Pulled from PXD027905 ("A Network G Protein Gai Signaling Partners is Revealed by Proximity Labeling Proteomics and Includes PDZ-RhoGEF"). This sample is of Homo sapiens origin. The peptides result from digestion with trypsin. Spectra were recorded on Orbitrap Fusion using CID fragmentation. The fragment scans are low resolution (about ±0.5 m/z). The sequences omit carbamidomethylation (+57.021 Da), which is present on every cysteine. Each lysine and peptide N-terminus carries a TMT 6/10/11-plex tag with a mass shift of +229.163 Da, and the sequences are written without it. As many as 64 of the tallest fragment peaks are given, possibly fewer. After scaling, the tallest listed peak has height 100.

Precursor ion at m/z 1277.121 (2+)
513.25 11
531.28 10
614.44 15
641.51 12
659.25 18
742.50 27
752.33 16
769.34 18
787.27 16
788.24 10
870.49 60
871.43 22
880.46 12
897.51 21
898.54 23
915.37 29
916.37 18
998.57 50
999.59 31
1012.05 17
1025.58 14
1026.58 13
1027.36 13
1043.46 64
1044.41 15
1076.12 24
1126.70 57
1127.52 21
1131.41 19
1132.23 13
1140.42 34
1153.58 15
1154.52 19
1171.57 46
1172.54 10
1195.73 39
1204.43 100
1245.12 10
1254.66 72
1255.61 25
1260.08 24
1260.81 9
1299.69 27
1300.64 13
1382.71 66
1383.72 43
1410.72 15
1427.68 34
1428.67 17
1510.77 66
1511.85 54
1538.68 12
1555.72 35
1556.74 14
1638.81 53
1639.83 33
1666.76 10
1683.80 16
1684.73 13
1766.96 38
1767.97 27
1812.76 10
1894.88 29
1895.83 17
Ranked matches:
#1 QQQQQQQQQQQQQQQQQQ | high, 99%
PTMs: only the fixed ones
Theoretical neutral mass: 2552.2279 Da
Share of listed intensity explained: 78%
Bonds covered: 12 of 17
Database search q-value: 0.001
Residues whose order the peaks leave open: Q1-Q3
Interpreted peaks: 513.25 [y4-H2O], 531.28 [y4], 614.44 [b3], 659.25 [y5], 742.50 [b4], 769.34 [y6-H2O], 787.27 [y6], 788.24 [y6 M+1], 870.49 [b5], 871.43 [b5 M+1], 897.51 [y7-H2O], 915.37 [y7], 916.37 [y7 M+1], 998.57 [b6], 999.59 [b6 M+1], 1025.58 [y8-H2O], 1043.46 [y8], 1044.41 [y8 M+1], 1126.70 [b7], 1127.52 [b7 M+1], 1153.58 [y9-H2O], 1154.52 [y9-NH3], 1171.57 [y9], 1172.54 [y9 M+1], 1254.66 [b8], 1255.61 [b8 M+1], 1299.69 [y10], 1300.64 [y10 M+1], 1382.71 [b9], 1383.72 [b9 M+1], 1410.72 [y11-NH3], 1427.68 [y11], 1428.67 [y11 M+1], 1510.77 [b10], 1511.85 [b10 M+1], 1538.68 [y12-NH3], 1555.72 [y12], 1556.74 [y12 M+1], 1638.81 [b11], 1639.83 [b11 M+1], 1666.76 [y13-NH3], 1683.80 [y13], 1684.73 [y13 M+1], 1766.96 [b12], 1767.97 [b12 M+1], 1894.88 [b13], 1895.83 [b13 M+1]